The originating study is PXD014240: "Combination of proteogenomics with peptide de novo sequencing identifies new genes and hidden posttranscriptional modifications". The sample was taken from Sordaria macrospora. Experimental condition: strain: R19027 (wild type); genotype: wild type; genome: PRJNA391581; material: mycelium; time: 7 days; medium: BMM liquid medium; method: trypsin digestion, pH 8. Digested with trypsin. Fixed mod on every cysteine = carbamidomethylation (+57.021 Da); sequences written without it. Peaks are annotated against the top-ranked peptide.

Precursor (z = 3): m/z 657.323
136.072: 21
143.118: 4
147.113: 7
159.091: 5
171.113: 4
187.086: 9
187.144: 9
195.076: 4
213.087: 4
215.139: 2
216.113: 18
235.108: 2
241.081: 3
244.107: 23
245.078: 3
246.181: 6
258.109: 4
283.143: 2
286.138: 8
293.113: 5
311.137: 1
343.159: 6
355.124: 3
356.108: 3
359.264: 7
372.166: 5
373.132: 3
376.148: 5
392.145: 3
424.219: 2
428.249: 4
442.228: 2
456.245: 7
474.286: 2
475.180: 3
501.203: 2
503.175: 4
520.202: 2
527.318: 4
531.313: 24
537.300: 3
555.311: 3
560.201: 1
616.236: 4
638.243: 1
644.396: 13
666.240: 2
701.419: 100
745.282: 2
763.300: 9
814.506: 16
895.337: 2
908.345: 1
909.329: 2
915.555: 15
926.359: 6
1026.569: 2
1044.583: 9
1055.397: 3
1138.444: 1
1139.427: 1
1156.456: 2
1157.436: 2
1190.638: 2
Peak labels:
- 147.113: y1 +K
- 246.181: y2 +V
- 359.264: y3 +L
- 474.286: y4 +D
- 531.313: y5 +G
- 644.396: y6 +L
- 701.419: y7 +G
- 814.506: y8 +I
- 915.555: y9 +T
- 1044.583: y10 +E
- 244.107: b2 +GW
- 372.166: b3 +Q
- 501.203: b4 +E
- 616.236: b5 +D
- 763.300: b6 +F
- 926.359: b7 +Y
- 1055.397: b8 +E
- 1156.456: b9 +T
- 1026.569: y10-H2O
- 1190.638: y11-NH3
- 908.345: b7-H2O
- 909.329: b7-NH3
- 1138.444: b9-H2O
- 1139.427: b9-NH3
- 216.113: a2
- 143.118: int. IG-CO
- 171.113: int. IG
- 187.144: int. TI-CO
- 215.139: int. TI
- 245.078: int. ED
- 258.109: int. QE
- 283.143: int. FY-CO
- 286.138: int. LGD
- 293.113: int. YE
- 311.137: int. FY
- 343.159: int. GLGD
- 355.124: int. QED-H2O
- 373.132: int. QED
- 392.145: int. EDF
- 520.202: int. QEDF
- 159.091: W immonium
First choice: GWQEDFYETIGLGDLVK
How sure: 0.99
Other candidates: none close
Molecular formula: C91H132N20O29 | Calculated mass: 1968.9469 Da | Matched intensity: 79% | Cleavages seen: 15 of 16 | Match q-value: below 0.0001 | Protein's organism: Sordaria macrospora